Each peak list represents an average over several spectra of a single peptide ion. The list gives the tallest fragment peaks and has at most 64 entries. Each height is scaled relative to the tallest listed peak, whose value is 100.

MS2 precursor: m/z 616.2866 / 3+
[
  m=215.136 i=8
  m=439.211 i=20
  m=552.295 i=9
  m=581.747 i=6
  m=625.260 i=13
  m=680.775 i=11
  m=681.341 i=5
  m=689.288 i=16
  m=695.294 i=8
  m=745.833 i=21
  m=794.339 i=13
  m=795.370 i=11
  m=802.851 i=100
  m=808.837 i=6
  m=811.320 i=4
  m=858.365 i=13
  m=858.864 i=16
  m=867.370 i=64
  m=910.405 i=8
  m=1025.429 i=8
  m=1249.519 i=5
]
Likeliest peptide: IENLQSHDN(+0.98)NEIYEK (prob. 0.75); else IENLQSHDNN(+0.98)EIYEK (prob. 0.20)
The peaks do not settle the modification site.
Annotation for the first candidate:
439.21  y3
552.30  y4
681.34  y5
795.37  y6
910.41  y7
1025.43  y8
581.75  y9(2+)
1249.52  y10
625.26  y10(2+)
689.29  y11(2+)
745.83  y12(2+)
802.85  y13(2+)
867.37  y14(2+)
680.78  y11-NH3(2+)
794.34  y13-NH3(2+)
858.37  y14-H2O(2+)
858.86  y14-NH3(2+)
215.14  a2

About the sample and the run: Species: Zea mays. Precursors were fragmented using CID.